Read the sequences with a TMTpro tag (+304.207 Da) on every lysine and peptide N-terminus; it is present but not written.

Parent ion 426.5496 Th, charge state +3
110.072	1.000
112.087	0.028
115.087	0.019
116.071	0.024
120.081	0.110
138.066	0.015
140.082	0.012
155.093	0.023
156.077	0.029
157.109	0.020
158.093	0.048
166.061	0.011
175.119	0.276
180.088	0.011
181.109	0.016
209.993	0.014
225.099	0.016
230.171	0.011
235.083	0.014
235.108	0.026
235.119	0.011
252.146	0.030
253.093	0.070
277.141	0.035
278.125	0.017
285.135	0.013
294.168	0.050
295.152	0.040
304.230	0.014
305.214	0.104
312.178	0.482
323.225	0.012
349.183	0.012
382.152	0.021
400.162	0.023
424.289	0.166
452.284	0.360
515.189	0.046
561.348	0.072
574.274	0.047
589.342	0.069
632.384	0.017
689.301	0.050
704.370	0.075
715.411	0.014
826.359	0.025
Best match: FHDFDHR
Match probability: 0.98
Mods: only the fixed ones | Calculated monoisotopic mass: 1276.6274 Da | Bond coverage: 5 of 6 | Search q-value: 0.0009 | Precursor neutral mass: 1276.627 Da | Order taken from the database: F4-D5
What each peak is:
  175.119 y(1)
  312.178 y(2)
  574.274 y(4)
  689.301 y(5)
  826.359 y(6)
  452.284 b(1)
  589.342 b(2)
  704.370 b(3)
  157.109 y(1)-H2O
  158.093 y(1)-NH3
  294.168 y(2)-H2O
  295.152 y(2)-NH3
  424.289 a(1)
  561.348 a(2)
  225.099 HD-CO internal
  253.093 HD internal
  400.162 HDF internal
  515.189 HDFD internal
  110.072 Imm-H
  112.087 Imm-R-NH3
  120.081 Imm-F
  305.214 whole tag

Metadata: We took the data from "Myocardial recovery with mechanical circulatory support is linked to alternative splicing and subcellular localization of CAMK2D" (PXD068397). Source organism: Homo sapiens. Protease used: trypsin. Recorded on Q Exactive HF-X. Fragments with a clear isotope pattern were recalculated as singly charged ions.